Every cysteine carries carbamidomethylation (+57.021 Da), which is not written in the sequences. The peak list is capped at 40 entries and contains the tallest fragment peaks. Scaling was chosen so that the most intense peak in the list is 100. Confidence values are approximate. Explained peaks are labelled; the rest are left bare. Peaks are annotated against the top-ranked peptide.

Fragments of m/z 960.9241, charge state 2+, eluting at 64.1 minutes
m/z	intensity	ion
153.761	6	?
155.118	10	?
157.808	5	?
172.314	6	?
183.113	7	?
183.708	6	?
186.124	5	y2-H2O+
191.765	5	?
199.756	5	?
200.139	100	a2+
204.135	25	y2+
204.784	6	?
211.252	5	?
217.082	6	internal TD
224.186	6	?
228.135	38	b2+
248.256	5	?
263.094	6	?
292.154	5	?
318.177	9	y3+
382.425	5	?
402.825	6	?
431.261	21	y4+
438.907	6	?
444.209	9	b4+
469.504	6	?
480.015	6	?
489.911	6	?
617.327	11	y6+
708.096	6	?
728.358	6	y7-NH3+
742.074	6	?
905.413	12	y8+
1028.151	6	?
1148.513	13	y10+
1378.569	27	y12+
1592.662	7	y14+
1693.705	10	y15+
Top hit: NITDVDDGWCQGELNGK 99%
Modifications: only the fixed ones; Molecular formula: C79H121N23O31S; Calculated mass: 1919.8320 Da; Mass error: +0.9 ppm; Matched intensity: 68%; Bond coverage: 10 of 16; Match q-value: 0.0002; Residues whose order the peaks leave open: N1-I2, G8-W9, C10-Q11, G12-E13, G16-K17

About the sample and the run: Enzyme used for proteolysis: trypsin. Acquired on Q Exactive.